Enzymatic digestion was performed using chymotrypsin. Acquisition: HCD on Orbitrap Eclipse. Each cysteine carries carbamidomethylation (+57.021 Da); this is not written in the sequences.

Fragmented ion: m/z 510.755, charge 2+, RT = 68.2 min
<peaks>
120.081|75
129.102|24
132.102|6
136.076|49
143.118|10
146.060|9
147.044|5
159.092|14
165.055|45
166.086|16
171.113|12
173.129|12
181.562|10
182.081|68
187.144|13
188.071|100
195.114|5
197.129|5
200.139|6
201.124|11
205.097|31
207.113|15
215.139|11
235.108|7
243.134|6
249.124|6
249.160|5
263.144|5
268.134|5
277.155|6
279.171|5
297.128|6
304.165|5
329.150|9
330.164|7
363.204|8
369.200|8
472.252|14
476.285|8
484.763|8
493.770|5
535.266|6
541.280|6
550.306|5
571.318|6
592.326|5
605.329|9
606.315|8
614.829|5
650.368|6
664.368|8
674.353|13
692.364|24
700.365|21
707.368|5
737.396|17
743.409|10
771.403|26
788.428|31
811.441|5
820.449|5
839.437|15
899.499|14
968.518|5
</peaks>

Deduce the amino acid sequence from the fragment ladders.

For precursor m/z 510.755 and charge 2+: neutral mass 1019.495 Da.

From the N-terminus, the b series, with one proton (1.007) as its origin:
b2 200.139: +199.132 = maybe A + K; order not shown
b3 363.204: +163.065 = Y
b4 476.285: +113.081 = L/I
b5 605.329: +129.044 = E
b6 692.364: +87.035 = S
b7 839.437: +147.073 = F
Subtracting water and the last b ion from MH+: 163.06 = Y

Reading, N- to C-terminus: <gap 199.132>YLESFY (unresolved stretches are given as masses). I and L are not distinguished.

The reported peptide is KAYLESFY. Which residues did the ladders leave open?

KA accounts for the 199.132 gap (calc. 199.132).
Peptide mass: 1019.496 Da (calculated).

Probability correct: 99%
Annotation:
120.081: immonium F
136.076: immonium Y
182.081: y1
200.139: b2
329.150: y2
330.164: int(LES)
363.204: b3
476.285: b4
605.329: b5
664.368: a6
674.353: b6-18
692.364: b6
811.441: a7
839.437: b7